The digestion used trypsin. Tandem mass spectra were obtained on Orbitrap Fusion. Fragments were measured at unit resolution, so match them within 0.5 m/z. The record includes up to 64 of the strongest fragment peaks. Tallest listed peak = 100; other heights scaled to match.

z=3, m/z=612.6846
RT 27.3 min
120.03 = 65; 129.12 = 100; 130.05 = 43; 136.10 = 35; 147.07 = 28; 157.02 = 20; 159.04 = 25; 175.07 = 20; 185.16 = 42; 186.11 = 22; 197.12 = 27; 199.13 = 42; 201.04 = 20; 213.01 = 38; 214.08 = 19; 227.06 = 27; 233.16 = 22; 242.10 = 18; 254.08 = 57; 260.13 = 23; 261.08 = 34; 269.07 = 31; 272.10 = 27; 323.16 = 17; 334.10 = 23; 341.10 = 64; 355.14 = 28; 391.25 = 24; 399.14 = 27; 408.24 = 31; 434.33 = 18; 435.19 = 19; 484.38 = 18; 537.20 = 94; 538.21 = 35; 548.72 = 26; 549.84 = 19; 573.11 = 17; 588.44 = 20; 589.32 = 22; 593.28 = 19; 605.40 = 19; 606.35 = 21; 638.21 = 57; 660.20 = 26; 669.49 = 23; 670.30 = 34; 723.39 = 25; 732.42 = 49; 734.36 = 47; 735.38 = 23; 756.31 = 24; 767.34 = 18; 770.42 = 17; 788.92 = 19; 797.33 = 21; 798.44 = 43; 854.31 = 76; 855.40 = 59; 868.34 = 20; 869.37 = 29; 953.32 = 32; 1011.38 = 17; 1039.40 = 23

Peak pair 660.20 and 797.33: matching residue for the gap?
Observed 137.13, residue mass 137.06, matched to histidine (H).

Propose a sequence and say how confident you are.
RPPLEYLVAHASELIK [0.99]

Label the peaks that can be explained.
129.12 is a1 or y1-H2O, 136.10 is Imm-Y, 147.07 is y1, 242.10 is y2-H2O, 254.08 is b2, 260.13 is y2, 323.16 is a3 or y9^3, 334.10 is b3-NH3, 399.14 is y7^2, 435.19 is b7^2 or y8^2, 589.32 is y5, 593.28 is b5, 660.20 is y6, 723.39 is b13-H2O^2, 732.42 is b13^2, 756.31 is b6, 788.92 is b14^2, 797.33 is y7, 868.34 is y8, 869.37 is b7, 1039.40 is b9

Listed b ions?
b2, b5, b6, b7, b9, b13 and b14.